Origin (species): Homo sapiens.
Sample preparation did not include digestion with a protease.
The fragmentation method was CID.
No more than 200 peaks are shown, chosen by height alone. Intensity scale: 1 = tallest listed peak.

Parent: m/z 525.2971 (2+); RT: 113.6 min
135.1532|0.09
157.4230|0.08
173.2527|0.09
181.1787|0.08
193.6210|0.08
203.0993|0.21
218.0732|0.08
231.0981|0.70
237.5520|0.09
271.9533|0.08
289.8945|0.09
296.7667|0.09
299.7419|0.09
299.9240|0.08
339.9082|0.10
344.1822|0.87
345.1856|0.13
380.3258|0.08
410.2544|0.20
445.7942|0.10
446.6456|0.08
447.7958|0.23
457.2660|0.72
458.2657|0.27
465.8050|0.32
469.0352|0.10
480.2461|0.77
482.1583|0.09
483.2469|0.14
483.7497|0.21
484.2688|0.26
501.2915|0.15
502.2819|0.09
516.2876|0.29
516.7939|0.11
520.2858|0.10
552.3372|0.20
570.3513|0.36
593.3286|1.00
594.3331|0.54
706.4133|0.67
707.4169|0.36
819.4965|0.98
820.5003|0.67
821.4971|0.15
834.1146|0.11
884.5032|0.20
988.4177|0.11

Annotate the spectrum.
480.2461 y4, 593.3286 y5, 706.4133 y6, 819.4965 y7, 410.2544 y7^2+, 231.0981 b2, 344.1822 b3, 457.2660 b4, 570.3513 b5, 884.5032 b8, 552.3372 b5-H2O, 516.2876 p-H2O^2+, 345.1856 b3 13C, 458.2657 b4 13C, 516.7939 p-H2O^2+ 13C, 594.3331 y5 13C, 707.4169 y6 13C, 820.5003 y7 13C, 821.4971 y7 13C2

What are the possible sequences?
TELLLKEGF (99%)

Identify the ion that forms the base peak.
That's y5 at m/z 593.3286, in other words the last 5 residues (LKEGF), charge 1+.

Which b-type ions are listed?
b2, b3, b4, b5 and b8.

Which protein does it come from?
Staphylococcal nuclease domain-containing protein 1 (SND1, Q7KZF4), residues 285 to 293.

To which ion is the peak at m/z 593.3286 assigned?
m/z 593.3286 represents y5, namely the last 5 residues (LKEGF), charge 1+.